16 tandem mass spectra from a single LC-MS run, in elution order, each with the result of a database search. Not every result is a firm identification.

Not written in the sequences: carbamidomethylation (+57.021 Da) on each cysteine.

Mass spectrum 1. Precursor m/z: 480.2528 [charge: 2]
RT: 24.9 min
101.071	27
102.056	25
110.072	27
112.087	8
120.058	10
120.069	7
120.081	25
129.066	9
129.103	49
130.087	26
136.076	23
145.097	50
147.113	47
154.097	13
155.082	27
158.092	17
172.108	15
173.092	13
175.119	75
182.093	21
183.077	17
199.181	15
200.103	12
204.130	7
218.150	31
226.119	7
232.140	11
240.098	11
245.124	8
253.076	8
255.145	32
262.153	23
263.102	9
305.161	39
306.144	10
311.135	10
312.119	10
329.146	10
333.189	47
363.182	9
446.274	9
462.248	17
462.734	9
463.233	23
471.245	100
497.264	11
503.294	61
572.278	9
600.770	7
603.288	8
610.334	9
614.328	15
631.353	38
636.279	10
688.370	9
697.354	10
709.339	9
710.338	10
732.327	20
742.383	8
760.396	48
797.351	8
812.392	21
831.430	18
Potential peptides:
1) QAEQGIASR, fairly confident
Share of listed intensity explained: 47%; From protein: Leucine rich repeat and sterile alpha motif containing 1 (LRSAM1, A0A8V1A6K1); Measured neutral mass: 958.491 Da; Order taken from the database: none
Peaks accounted for: {"y1": 175.119, "y2": 262.153, "y3": 333.189, "y4": 446.274, "y5": 503.294, "y6": 631.353, "y7": 760.396, "y8": 831.430, "b2": 200.103, "b3": 329.146, "y1-NH3": 158.092, "y2-NH3": 245.124, "y6-NH3": 614.328, "y7-H2O": 742.383, "b2-H2O": 182.093, "b2-NH3": 183.077, "b3-H2O": 311.135, "b3-NH3": 312.119, "a1": 101.071, "a2": 172.108, "prec-H2O²⁺": 471.245, "imm E": 102.056, "imm R-NH3": 112.087}

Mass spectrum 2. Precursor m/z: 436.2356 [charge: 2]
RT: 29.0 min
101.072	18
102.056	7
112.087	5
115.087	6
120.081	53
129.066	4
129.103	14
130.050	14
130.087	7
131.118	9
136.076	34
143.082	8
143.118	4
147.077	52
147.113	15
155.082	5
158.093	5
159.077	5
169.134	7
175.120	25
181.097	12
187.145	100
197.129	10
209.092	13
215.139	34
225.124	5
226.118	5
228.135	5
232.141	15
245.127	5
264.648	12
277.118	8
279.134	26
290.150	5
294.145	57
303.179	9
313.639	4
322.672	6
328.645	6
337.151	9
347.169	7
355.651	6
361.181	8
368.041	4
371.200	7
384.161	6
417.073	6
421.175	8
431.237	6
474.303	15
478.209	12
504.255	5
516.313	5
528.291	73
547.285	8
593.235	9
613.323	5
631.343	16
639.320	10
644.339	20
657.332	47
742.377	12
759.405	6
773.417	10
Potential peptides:
1) TIEPQAGR, fairly confident
Share of listed intensity explained: 39%; Measured neutral mass: 870.457 Da; Order taken from the database: T1-I2
Peaks accounted for: {"y1": 175.120, "y2": 232.141, "y3": 303.179, "y4": 431.237, "y5": 528.291, "y5²⁺": 264.648, "y6": 657.332, "b2": 215.139, "y1-NH3": 158.093, "y6-H2O": 639.320, "b2-H2O": 197.129, "a2": 187.145, "imm Q": 101.072, "imm E": 102.056, "imm R-NH3": 112.087}

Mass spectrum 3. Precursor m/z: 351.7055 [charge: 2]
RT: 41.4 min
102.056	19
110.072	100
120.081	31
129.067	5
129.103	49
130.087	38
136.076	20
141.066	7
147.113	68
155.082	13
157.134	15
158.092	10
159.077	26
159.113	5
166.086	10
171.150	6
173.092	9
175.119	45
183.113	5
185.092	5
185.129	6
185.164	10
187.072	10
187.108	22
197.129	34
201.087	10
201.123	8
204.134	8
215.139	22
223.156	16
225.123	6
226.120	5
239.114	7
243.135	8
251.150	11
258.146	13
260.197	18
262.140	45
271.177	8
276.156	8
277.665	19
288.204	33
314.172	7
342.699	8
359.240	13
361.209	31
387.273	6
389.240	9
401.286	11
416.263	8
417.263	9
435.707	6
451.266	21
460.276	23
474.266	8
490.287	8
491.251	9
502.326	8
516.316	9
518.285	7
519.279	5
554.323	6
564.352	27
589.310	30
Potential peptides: unidentified
Measured neutral mass: 701.396 Da

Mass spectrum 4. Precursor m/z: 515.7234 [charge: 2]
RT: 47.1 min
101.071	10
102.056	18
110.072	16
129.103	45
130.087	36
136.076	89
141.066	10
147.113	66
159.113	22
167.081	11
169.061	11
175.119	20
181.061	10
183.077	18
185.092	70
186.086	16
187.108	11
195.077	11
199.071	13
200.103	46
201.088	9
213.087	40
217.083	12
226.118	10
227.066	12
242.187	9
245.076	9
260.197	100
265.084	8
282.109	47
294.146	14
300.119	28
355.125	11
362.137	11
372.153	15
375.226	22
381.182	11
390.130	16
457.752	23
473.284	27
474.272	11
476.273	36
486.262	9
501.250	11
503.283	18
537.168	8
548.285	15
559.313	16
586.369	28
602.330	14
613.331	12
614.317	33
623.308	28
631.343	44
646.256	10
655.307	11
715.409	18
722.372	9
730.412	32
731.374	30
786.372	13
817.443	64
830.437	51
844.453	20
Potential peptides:
1) EDYM(+15.99)TDLK, confident
Share of listed intensity explained: 36%; From protein: Transmembrane protein 209 (TMEM209, A0A8V0XSX8); Measured neutral mass: 1029.432 Da; Order taken from the database: E1-D2
Peaks accounted for: {"y1": 147.113, "y2": 260.197, "y3": 375.226, "y4": 476.273, "y5": 623.308, "y6": 786.372, "b2": 245.076, "y1-H2O": 129.103, "y1-NH3": 130.087, "y2-H2O": 242.187, "y5-CH4SO": 559.313, "y6-CH4SO": 722.372, "b2-H2O": 227.066, "b3-H2O": 390.130, "b4-H2O": 537.168, "a1": 102.056, "a2": 217.083, "imm Y": 136.076}

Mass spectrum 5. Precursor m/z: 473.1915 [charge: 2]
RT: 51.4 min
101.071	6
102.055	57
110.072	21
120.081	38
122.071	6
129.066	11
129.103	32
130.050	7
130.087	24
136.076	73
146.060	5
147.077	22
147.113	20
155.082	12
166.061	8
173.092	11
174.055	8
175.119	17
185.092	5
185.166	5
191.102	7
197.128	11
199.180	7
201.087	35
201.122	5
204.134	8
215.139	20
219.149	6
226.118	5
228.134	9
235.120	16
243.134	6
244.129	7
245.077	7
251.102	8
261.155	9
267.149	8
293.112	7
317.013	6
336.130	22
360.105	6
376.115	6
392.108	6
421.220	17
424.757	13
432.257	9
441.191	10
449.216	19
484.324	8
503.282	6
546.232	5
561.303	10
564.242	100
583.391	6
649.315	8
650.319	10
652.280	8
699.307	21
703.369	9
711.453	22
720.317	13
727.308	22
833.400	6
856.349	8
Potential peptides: unknown
Measured neutral mass: 944.368 Da

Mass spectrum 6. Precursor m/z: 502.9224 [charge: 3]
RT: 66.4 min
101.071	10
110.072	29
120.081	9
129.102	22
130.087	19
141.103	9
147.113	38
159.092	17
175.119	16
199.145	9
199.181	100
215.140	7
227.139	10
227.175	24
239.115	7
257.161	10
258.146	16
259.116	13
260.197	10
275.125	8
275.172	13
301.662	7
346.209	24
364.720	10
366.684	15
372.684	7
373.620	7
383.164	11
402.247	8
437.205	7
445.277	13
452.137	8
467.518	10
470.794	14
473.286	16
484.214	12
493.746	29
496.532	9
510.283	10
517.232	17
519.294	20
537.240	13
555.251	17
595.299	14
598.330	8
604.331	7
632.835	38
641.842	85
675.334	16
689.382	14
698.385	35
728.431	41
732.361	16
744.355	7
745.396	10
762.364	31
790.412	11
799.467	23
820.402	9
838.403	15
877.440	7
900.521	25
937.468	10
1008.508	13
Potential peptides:
1) HHQNLSWQEISK, leaning
Measured neutral mass: 1505.745 Da
Peaks accounted for: {"y1": 147.113, "y5": 604.331, "y6": 790.412, "y7": 877.440, "b2": 275.125, "b4": 517.232, "b4²⁺": 259.116, "y1-H2O": 129.102, "y1-NH3": 130.087, "imm Q": 101.071, "imm H": 110.072, "imm W": 159.092}

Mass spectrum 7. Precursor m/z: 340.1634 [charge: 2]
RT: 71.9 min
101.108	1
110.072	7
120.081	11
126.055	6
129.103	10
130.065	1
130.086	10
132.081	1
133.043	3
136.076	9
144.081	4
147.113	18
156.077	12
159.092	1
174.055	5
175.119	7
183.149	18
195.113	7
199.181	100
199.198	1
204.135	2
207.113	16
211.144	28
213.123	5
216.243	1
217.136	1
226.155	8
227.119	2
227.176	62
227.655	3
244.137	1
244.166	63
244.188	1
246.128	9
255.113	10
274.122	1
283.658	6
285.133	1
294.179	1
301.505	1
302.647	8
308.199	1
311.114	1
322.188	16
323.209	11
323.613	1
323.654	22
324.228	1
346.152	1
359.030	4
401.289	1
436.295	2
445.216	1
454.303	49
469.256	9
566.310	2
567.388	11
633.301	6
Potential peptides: none found
Measured neutral mass: 678.312 Da

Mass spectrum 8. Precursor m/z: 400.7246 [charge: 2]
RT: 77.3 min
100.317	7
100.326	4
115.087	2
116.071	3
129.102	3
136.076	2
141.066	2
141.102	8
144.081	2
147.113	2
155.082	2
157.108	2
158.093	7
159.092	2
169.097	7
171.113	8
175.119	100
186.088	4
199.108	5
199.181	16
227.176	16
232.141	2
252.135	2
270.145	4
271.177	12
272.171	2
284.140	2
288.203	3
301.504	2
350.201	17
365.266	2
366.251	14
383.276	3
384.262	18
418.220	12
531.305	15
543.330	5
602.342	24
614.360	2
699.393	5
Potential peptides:
1) TPALWGR, fairly confident
Share of listed intensity explained: 63%; From protein: Granulin precursor (A0A8V0ZVA9); Measured neutral mass: 799.435 Da; Order taken from the database: none
Peaks accounted for: {"y1": 175.119, "y2": 232.141, "y3": 418.220, "y4": 531.305, "y5": 602.342, "y6": 699.393, "y6²⁺": 350.201, "b2": 199.108, "b3": 270.145, "y1-H2O": 157.108, "y1-NH3": 158.093, "b3-H2O": 252.135, "a2": 171.113, "internal PA-CO": 141.102, "internal PA": 169.097, "imm W": 159.092}

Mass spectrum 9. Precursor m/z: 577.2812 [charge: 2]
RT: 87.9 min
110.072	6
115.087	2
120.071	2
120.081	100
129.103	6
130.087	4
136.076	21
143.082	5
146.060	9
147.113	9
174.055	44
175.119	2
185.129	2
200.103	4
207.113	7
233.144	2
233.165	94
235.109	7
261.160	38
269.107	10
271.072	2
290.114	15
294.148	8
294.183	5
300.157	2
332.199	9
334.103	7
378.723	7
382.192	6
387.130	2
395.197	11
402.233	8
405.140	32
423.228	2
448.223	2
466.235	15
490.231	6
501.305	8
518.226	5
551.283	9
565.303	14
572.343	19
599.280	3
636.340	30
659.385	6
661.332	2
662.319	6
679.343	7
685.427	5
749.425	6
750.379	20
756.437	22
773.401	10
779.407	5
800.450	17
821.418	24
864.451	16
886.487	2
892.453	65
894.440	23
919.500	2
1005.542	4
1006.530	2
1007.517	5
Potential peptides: unidentified
Measured neutral mass: 1152.548 Da
A peptide near this m/z would explain some peaks: FLAAAQQEFK/2 at m/z 576.81, with y1 147.113, b2 261.160, y2 294.183, b3 332.199, y4 551.283, y5 679.343, y6 750.379, y7 821.418, y8 892.453, y9 1005.542

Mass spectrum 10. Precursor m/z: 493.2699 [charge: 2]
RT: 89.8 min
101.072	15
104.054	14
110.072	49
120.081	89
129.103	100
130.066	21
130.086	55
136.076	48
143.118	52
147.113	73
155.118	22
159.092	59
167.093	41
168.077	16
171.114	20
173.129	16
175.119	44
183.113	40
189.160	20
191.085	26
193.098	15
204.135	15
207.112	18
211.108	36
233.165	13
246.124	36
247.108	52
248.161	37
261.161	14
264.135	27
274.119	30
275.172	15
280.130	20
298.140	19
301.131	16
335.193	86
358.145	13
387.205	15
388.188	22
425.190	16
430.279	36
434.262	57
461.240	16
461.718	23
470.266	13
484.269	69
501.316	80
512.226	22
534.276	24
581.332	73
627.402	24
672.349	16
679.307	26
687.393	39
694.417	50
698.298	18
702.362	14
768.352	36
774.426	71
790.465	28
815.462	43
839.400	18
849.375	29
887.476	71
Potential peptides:
1) QYLFVSTK, confident
Share of listed intensity explained: 39%; Measured neutral mass: 984.525 Da; Order taken from the database: Q1-Y2
Peaks accounted for: {"y1": 147.113, "y2": 248.161, "y3": 335.193, "y4": 434.262, "y5": 581.332, "y6": 694.417, "y1-H2O": 129.103, "y1-NH3": 130.086, "b2-H2O": 274.119, "b3-H2O": 387.205, "b3-NH3": 388.188, "b4-H2O": 534.276, "a1": 101.072, "a2": 264.135, "prec-H2O²⁺": 484.269, "imm F": 120.081, "imm Y": 136.076}

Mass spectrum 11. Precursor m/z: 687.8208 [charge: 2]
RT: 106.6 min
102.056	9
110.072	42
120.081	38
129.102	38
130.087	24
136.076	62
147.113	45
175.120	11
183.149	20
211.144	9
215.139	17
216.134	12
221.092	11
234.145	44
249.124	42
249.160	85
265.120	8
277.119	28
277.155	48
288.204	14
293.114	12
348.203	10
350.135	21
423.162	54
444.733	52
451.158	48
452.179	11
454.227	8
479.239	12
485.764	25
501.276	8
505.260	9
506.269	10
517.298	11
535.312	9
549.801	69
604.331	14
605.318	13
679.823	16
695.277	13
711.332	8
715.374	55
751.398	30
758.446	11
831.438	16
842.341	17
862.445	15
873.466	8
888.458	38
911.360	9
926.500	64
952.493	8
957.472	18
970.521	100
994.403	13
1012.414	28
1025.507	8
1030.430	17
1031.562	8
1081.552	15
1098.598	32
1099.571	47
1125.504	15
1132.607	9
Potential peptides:
1) YGEYFPGTGDLR, fairly confident
Share of listed intensity explained: 15%; Measured neutral mass: 1373.627 Da; Order taken from the database: Y1-G2, P6-D10
Peaks accounted for: {"y1": 175.120, "y2": 288.204, "y7": 715.374, "y8": 862.445, "y9": 1025.507, "b2": 221.092, "b3": 350.135, "imm E": 102.056, "imm F": 120.081, "imm Y": 136.076}
Probably mixed in: FEPIHFVASAEK/2 at m/z 687.86, with y1 147.113, b2 277.119, y5 505.260, y6 604.331, y7 751.398, y8 888.458, y10 1098.598

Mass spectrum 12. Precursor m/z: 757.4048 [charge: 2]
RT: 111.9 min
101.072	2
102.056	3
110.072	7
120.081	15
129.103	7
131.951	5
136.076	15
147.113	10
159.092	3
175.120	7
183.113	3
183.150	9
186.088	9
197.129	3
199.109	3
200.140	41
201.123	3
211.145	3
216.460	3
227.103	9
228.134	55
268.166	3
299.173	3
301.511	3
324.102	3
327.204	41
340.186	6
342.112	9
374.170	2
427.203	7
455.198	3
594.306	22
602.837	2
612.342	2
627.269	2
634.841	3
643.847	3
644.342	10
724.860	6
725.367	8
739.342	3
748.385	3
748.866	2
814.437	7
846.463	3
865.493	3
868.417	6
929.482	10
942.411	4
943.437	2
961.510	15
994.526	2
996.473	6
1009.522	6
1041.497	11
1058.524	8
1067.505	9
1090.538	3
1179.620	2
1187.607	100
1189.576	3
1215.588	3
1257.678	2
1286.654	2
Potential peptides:
1) NLVPEFGISSSHVK, fairly confident
Share of listed intensity explained: 65%; From protein: CDP-diacylglycerol--glycerol-3-phosphate 3-phosphatidyltransferase, mitochondrial (PGS1, Q5ZHN9); Measured neutral mass: 1512.795 Da; Order taken from the database: N1-L2, G7-I8, S9-V13
Peaks accounted for: {"y1": 147.113, "y6": 644.342, "y8": 814.437, "y9": 961.510, "y10": 1090.538, "y11": 1187.607, "y11²⁺": 594.306, "y12": 1286.654, "y12²⁺": 643.847, "b2": 228.134, "b3": 327.204, "y1-H2O": 129.103, "y12-H2O²⁺": 634.841, "a2": 200.140, "internal IS-H2O": 183.113, "internal VP": 197.129, "internal PE-CO": 199.109, "internal IS": 201.123, "internal PE": 227.103, "internal PEF": 374.170, "imm E": 102.056, "imm H": 110.072, "imm F": 120.081}

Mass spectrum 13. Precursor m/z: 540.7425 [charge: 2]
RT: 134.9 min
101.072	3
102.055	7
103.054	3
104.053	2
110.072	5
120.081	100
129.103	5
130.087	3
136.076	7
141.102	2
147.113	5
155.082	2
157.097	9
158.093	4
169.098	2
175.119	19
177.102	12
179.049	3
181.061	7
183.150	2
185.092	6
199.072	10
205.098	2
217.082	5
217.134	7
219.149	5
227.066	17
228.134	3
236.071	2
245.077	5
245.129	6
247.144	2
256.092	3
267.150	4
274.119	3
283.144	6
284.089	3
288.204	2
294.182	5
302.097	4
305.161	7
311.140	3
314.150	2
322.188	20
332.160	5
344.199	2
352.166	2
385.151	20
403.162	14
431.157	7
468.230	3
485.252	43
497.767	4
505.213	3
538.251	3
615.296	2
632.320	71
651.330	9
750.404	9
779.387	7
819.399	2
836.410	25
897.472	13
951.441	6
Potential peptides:
1) EDGFFYFR, confident
Share of listed intensity explained: 66%; From protein: Structural maintenance of chromosomes flexible hinge domain-containing protein 1 (SMCHD1, A0A8V0X257); Measured neutral mass: 1079.470 Da; Order taken from the database: none
Peaks accounted for: {"y1": 175.119, "y2": 322.188, "y3": 485.252, "y4": 632.320, "y5": 779.387, "y6": 836.410, "y7": 951.441, "b2": 245.077, "b3": 302.097, "y1-NH3": 158.093, "y2-NH3": 305.161, "y4-NH3": 615.296, "b2-H2O": 227.066, "b3-H2O": 284.089, "b4-H2O": 431.157, "a1": 102.055, "a2": 217.082, "internal GF-CO": 177.102, "internal GF": 205.098, "internal FY-CO": 283.144, "internal FY": 311.140, "internal GFF": 352.166, "imm F": 120.081, "imm Y": 136.076}

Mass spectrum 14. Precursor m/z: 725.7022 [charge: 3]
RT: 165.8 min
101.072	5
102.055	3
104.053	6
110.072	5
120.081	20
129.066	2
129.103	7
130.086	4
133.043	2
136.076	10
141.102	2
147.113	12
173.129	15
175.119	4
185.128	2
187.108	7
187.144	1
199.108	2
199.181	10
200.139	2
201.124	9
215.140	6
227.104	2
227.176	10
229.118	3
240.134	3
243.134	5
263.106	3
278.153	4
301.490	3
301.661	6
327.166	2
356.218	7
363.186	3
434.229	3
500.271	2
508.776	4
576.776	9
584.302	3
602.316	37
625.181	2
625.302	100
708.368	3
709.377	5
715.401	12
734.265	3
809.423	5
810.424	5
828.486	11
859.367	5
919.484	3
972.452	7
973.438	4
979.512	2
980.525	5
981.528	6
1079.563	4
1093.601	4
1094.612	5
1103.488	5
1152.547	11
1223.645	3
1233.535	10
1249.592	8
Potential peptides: unassigned
Measured neutral mass: 2174.085 Da

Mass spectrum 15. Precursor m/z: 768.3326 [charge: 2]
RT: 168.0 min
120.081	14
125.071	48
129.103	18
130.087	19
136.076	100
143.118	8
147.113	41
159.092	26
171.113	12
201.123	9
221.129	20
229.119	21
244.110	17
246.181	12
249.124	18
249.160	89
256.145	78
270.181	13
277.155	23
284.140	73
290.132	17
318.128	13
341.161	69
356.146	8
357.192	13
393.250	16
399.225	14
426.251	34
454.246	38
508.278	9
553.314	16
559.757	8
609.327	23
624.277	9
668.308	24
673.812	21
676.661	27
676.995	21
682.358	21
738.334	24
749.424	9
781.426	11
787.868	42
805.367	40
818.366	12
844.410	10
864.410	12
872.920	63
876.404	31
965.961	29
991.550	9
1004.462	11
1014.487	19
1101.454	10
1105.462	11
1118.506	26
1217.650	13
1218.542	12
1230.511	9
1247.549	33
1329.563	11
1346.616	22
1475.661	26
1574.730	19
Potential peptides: unidentified
Measured neutral mass: 1534.651 Da
A peptide near this m/z would explain some peaks: LYPWGIVEVENQAHCDFVK/3 at m/z 768.71, with y1 147.113, y2 246.181, b2 277.155, y3 393.250, y4 508.278, y5 668.308, y6 805.367, y7 876.404, y8 1004.462, y9 1118.506, y10 1247.549, y11 1346.616, y12 1475.661, y13 1574.730

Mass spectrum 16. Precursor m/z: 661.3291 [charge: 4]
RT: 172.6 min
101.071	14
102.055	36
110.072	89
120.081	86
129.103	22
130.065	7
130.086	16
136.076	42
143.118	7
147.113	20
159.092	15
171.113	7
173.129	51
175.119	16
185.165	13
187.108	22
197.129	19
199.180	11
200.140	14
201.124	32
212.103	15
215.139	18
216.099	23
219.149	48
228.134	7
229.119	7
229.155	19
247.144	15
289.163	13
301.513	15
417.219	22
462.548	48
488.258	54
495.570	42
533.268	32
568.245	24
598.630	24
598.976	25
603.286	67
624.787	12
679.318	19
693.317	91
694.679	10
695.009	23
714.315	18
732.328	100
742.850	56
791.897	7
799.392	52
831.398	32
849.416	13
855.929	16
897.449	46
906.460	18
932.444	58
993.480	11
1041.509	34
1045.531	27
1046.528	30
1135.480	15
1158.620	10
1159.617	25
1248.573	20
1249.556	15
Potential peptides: none found
Measured neutral mass: 2641.287 Da

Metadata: Sample conditions: organism: Gallus gallus; fraction: high-pH fraction 7. Digest: trypsin. Fragmentation by HCD; spectra measured on Q Exactive.